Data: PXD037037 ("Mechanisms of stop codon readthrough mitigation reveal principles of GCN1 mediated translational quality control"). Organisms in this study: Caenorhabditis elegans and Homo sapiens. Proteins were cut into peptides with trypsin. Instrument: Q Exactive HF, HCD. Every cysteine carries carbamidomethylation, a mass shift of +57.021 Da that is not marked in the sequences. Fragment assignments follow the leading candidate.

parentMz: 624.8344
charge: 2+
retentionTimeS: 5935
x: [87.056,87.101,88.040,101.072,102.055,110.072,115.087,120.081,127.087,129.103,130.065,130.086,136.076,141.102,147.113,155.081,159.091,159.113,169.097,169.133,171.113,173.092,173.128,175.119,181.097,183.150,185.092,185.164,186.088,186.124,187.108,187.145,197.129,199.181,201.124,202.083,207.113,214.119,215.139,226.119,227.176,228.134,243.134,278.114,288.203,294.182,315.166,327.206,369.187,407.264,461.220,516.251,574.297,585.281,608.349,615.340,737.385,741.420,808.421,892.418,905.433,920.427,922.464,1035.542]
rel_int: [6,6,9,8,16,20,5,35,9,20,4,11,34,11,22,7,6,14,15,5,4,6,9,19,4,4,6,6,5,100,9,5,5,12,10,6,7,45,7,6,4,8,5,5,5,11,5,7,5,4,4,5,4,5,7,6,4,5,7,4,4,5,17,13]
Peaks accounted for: 147.113 = y1 +K | 294.182 = y2 +F | 407.264 = y3 +L | 737.385 = y6 +ESN | 808.421 = y7 +A | 922.464 = y8 +N | 1035.542 = y9 +I | 214.119 = b2 +NV | 327.206 = b3 +I | 129.103 = y1-18 | 130.086 = y1-17 | 905.433 = y8-17 | 87.056 = a1 | 186.124 = a2 | 186.088 = internal NA | 202.083 = internal SN | 228.134 = internal IN | 315.166 = internal SNL | 102.055 = E immonium | 120.081 = F immonium
Candidate: NVINAESNLFK [99%]
Mods: none | Chemical formula: C55H89N15O18 | Theoretical neutral mass: 1247.6510 Da | Intensity explained: 50% | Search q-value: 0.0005 | Measured neutral mass: 1247.654 Da | Order not fixed by the main ion series: N1-V2, E6-N8